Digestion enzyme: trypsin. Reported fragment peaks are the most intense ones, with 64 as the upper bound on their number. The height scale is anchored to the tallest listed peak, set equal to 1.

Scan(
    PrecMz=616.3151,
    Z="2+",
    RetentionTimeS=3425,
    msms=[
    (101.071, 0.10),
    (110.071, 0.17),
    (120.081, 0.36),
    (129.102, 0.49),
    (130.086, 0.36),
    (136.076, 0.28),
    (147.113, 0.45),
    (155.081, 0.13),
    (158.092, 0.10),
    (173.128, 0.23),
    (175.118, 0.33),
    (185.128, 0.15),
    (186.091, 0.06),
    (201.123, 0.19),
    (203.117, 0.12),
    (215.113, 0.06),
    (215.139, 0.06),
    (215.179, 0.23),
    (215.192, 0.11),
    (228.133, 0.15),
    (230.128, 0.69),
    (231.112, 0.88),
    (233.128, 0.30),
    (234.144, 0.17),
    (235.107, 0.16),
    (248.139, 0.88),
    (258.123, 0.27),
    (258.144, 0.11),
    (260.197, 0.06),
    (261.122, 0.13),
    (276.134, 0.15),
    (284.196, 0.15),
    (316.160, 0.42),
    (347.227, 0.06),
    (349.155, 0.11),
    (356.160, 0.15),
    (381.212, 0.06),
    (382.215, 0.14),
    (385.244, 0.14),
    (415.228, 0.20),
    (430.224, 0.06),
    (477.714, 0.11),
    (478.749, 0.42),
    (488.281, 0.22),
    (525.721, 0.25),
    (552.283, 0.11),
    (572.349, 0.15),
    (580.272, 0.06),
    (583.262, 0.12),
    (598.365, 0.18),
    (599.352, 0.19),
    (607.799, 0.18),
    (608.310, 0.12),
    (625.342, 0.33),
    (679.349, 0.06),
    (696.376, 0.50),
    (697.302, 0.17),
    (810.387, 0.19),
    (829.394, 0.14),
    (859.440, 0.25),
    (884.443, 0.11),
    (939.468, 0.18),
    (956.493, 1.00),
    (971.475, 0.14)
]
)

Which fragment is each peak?
| m/z | ion |
|---|---|
| 147.113 | y_1 +K |
| 260.197 | y_2 +L |
| 488.281 | y_4 +NN |
| 625.342 | y_5 +H |
| 696.376 | y_6 +A |
| 859.440 | y_7 +Y |
| 430.224 | y_7(2+) |
| 956.493 | y_8 +P |
| 478.749 | y_8(2+) |
| 552.283 | y_9(2+) +F |
| 276.134 | b_2 +QF |
| 129.102 | y_1-H2O |
| 130.086 | y_1-NH3 |
| 608.310 | y_5-NH3 |
| 679.349 | y_6-NH3 |
| 939.468 | y_8-NH3 |
| 258.123 | b_2-H2O |
| 356.160 | b_3-NH3 |
| 477.714 | b_8-H2O(2+) |
| 101.071 | a_1 |
| 248.139 | a_2 |
| 607.799 | prec-NH3(2+) |
| 228.133 | internal-NL |
| 233.128 | internal-PY-CO |
| 235.107 | internal-YA |
| 261.122 | internal-PY |
| 583.262 | internal-PYAHN |
| 697.302 | internal-PYAHNN |
| 110.071 | Imm-H |
| 120.081 | Imm-F |
| 136.076 | Imm-Y |

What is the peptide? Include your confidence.
QFPYAHNNLK (prob. 99%)

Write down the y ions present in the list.
y1, y2, y4, y5, y6, y7, y8 and y9.

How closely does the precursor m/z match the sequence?
Since the calculated m/z is 616.3146, the error works out to +0.9 ppm.

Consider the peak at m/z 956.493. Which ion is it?
m/z 956.493: y_8, the last 8 residues (PYAHNNLK), charge 1+.